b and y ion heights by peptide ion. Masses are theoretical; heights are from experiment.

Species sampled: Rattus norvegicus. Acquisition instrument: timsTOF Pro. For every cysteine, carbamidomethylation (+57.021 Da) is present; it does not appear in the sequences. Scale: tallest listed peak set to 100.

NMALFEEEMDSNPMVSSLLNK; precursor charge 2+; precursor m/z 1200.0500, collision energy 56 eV
317.128	88	b3+
374.240	80	y3+
430.212	58	b4+
574.356	68	y5+
577.280	58	b5+
661.388	97	y6+
706.323	39	b6+
760.456	23	y7+
835.365	23	b7+
891.497	53	y8+
964.408	13	b8+
988.550	54	y9+
1095.448	78	b9+
1102.593	100	y10+
1304.651	45	y12+
1411.550	47	b12+
1435.692	48	y13+

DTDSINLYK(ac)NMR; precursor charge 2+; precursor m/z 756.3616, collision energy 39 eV
217.082	56	b2+
306.159	56	y2+
332.109	58	b3+
419.141	100	b4+
420.202	65	y3+
532.225	52	b5+
590.308	49	y4+
646.268	57	b6+
753.371	70	y5+
759.352	40	b7+
866.455	35	y6+
922.415	26	b8+
980.498	95	y7+
1092.521	35	b9+
1093.582	6	y8+
1180.614	33	y9+

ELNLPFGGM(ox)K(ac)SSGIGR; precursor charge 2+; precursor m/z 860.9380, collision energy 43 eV
232.140	31	y2+
243.134	21	b2+
345.224	17	y3+
357.177	100	b3+
402.246	22	y4+
470.261	75	b4+
489.278	26	y5+
567.314	8	b5+
576.310	27	y6+
714.382	36	b6+
746.416	19	y7+
771.404	9	b7+
828.425	17	b8+
893.451	4	y8+
950.472	22	y9+
975.460	23	b9+
1007.494	22	y10+
1145.566	8	b10+
1154.562	29	y11+
1251.615	37	y12+
1489.736	19	b14+

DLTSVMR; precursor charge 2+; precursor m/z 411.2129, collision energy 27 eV
306.159	74	y2+
405.228	49	y3+
492.260	61	y4+
593.308	100	y5+
706.392	27	y6+

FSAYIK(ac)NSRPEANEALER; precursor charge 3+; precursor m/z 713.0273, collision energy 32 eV
235.108	44	b2+
306.145	28	b3+
466.228	19	y8++
469.208	31	b4+
488.283	33	y4+
514.754	31	y9++
555.291	23	b9++
582.292	24	b5+
592.805	41	y10++
617.325	28	y5+
636.321	50	y11++
693.342	65	y12++
731.368	16	y6+
752.398	26	b6+
778.395	100	y13++
802.405	37	y7+
825.400	32	b14++
834.937	98	y14++
866.441	23	b7+
916.469	63	y15++
917.460	32	b16++
931.448	20	y8+
951.987	91	y16++
953.473	16	b8+
995.503	33	y17++
1028.501	31	y9+
1109.574	18	b9+